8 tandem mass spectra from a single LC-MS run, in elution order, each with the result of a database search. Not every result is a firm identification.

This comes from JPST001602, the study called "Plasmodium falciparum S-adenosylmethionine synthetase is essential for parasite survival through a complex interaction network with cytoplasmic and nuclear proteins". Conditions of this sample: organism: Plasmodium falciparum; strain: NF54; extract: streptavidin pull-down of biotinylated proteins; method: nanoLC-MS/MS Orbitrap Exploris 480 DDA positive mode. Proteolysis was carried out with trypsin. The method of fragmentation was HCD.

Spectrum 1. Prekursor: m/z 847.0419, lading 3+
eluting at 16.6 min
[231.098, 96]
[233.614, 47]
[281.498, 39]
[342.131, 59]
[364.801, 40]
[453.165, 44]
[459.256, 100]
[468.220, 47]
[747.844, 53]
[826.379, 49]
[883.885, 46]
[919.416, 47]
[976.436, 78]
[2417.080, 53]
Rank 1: EETEVNADSAEQQNYDKEPSQK - tentative
What each peak is: {"231.098": "a2", "342.131": "b3-H2O", "459.256": "y4", "826.379": "y14++", "883.885": "y15++", "919.416": "y16++", "976.436": "y17++"}

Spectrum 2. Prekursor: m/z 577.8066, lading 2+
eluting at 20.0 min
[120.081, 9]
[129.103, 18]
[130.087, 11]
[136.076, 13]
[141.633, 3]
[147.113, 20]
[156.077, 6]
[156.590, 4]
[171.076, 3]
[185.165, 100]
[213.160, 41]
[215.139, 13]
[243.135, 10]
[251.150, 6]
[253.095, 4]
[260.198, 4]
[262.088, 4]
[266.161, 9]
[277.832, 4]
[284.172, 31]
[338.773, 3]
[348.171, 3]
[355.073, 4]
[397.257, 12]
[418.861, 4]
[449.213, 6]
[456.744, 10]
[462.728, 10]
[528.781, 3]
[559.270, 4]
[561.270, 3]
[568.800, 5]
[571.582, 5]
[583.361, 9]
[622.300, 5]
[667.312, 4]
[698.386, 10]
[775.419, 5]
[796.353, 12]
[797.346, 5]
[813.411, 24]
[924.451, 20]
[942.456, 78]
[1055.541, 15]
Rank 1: VLEDDSVLHK - confident
What each peak is: {"129.103": "y1-H2O", "130.087": "y1-NH3", "147.113": "y1", "185.165": "a2", "213.160": "b2", "215.139": "internal LE-CO", "243.135": "internal LE", "251.150": "internal LH", "266.161": "y2-H2O", "284.172": "y2", "397.257": "y3", "462.728": "y8-H2O++", "568.800": "precursor-H2O++", "583.361": "y5", "698.386": "y6", "813.411": "y7", "924.451": "y8-H2O", "942.456": "y8", "1055.541": "y9"}

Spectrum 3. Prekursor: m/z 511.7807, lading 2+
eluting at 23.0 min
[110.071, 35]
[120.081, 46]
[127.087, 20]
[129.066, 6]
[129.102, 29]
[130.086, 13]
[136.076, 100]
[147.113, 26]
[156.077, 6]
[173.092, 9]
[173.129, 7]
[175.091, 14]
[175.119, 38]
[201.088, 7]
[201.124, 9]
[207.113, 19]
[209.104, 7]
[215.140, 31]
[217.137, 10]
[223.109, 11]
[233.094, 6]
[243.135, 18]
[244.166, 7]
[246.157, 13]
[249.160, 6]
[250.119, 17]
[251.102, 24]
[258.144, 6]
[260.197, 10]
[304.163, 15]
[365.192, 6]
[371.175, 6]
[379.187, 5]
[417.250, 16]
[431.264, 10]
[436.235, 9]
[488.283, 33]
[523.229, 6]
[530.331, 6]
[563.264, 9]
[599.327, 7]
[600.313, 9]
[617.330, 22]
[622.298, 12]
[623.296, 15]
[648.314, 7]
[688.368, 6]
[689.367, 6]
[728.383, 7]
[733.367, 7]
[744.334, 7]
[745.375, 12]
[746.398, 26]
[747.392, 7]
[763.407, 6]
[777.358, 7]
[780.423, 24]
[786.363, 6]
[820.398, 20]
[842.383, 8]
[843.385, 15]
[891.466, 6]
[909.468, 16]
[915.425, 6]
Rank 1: IESYVGNLK - confident
What each peak is: {"129.102": "y1-H2O", "130.086": "y1-NH3", "136.076": "Y immonium", "147.113": "y1", "215.140": "a2", "243.135": "b2", "260.197": "y2", "431.264": "y4", "530.331": "y5", "780.423": "y7", "891.466": "y8-H2O", "909.468": "y8"}

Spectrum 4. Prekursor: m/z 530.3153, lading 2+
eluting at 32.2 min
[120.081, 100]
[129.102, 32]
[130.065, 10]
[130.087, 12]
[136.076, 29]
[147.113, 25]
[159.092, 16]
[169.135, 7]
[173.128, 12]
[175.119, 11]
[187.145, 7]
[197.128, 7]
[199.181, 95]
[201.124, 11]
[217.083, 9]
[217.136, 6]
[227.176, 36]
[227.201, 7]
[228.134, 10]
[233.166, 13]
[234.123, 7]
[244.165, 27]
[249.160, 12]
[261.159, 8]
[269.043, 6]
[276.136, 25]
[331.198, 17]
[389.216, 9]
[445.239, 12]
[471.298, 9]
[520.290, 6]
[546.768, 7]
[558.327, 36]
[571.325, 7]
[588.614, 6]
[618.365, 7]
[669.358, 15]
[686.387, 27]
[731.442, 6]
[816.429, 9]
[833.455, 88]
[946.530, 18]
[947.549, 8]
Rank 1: LLFQLNSPK - confident
What each peak is: {"120.081": "F immonium", "129.102": "y1-H2O", "130.087": "y1-NH3", "147.113": "y1", "199.181": "a2", "227.176": "b2", "228.134": "internal LN", "233.166": "internal LF-CO", "244.165": "y2", "261.159": "internal LF", "276.136": "internal FQ", "331.198": "y3", "389.216": "internal LFQ", "445.239": "y4", "558.327": "y5", "669.358": "y6-NH3", "686.387": "y6", "816.429": "y7-NH3", "833.455": "y7", "946.530": "y8"}

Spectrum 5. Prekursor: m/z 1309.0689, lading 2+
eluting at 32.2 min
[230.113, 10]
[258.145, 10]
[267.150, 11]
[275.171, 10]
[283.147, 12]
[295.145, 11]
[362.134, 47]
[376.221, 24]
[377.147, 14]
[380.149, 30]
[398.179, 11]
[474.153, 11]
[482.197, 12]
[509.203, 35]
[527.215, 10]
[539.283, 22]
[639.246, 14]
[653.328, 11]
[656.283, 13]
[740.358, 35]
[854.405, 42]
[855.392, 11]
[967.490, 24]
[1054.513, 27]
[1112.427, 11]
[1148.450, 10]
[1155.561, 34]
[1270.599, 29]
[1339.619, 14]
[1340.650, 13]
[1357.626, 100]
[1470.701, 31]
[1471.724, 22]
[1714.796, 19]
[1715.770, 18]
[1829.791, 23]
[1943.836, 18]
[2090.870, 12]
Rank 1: ESYFFNDDEISDTSLNSNYTQK - confident
What each peak is: {"230.113": "internal TQ", "258.145": "y2-NH3", "267.150": "internal FF-CO", "275.171": "y2", "295.145": "internal FF", "362.134": "b3-H2O", "376.221": "y3", "377.147": "internal FND", "380.149": "b3", "509.203": "b4-H2O", "527.215": "b4", "539.283": "y4", "653.328": "y5", "656.283": "b5-H2O", "740.358": "y6", "854.405": "y7", "967.490": "y8", "1054.513": "y9", "1155.561": "y10", "1270.599": "y11", "1339.619": "y12-H2O", "1357.626": "y12", "1470.701": "y13", "1714.796": "y15", "1829.791": "y16", "1943.836": "y17"}

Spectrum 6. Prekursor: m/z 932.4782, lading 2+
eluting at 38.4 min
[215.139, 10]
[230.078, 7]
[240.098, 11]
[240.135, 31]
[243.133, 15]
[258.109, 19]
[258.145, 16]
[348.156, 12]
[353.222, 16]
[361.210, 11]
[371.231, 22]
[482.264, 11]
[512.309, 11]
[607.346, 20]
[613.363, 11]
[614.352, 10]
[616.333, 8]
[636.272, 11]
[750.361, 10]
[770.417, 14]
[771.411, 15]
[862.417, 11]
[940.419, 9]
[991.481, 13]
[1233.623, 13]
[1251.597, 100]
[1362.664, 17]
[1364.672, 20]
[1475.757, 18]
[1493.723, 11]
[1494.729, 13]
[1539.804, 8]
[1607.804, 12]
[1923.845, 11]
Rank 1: EKLELPYELLC[Carbamidomethyl]DVDK - confident
What each peak is: {"215.139": "internal LE-CO", "240.135": "b2-H2O", "243.133": "internal LE", "258.145": "b2", "353.222": "b3-H2O", "361.210": "y3", "371.231": "b3", "482.264": "b4-H2O", "613.363": "b5", "616.333": "internal PYELL", "636.272": "y5", "991.481": "y8", "1251.597": "y10", "1364.672": "y11", "1493.723": "y12", "1494.729": "y12 13C"}

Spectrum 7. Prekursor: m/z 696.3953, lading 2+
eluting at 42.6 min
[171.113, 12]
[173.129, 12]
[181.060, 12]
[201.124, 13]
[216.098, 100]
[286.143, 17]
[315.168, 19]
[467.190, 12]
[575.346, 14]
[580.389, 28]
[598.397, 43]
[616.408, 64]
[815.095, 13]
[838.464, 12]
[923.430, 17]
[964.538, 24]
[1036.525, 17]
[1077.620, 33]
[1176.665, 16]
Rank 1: SQVLEFLDIVTK - fairly confident
What each peak is: {"173.129": "internal VT-CO", "201.124": "internal VT", "216.098": "b2", "315.168": "b3", "575.346": "y5", "964.538": "y8", "1077.620": "y9"}

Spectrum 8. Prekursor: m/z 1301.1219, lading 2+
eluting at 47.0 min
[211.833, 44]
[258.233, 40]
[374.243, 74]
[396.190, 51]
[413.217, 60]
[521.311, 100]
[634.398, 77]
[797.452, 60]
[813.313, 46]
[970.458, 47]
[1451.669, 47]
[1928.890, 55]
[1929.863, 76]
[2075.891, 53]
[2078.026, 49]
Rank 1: LGNQLFSDFQDDNYFYLFNLK - fairly confident
What each peak is: {"374.243": "y3", "396.190": "b4-NH3", "413.217": "b4", "521.311": "y4", "634.398": "y5", "797.452": "y6", "1451.669": "y11", "1928.890": "y15"}